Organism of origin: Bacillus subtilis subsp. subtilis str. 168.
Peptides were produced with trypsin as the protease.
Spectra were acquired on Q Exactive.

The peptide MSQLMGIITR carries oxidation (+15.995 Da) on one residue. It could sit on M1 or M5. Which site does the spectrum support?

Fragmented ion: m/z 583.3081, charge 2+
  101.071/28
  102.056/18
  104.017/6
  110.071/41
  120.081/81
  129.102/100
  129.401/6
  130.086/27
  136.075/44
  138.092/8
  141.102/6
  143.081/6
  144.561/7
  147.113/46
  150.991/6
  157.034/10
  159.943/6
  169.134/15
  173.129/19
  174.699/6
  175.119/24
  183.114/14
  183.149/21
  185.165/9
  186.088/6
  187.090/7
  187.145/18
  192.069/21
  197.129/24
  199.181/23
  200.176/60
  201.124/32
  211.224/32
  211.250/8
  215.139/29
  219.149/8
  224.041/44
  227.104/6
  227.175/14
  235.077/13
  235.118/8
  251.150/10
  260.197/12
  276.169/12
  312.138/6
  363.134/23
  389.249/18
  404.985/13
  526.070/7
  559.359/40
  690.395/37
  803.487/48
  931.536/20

Ion(s) b3 at 363.134, y6 at 690.395 and y7 at 803.487: match for M1, no match for M5. The site is M1, and the peptide is written M(+15.99)SQLMGIITR.

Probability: 99%
Ions assigned:
mz,ion
175.119,y1
276.169,y2
389.249,y3
559.359,y5
690.395,y6
803.487,y7
931.536,y8
235.077,b2
363.134,b3
101.071,immonium Q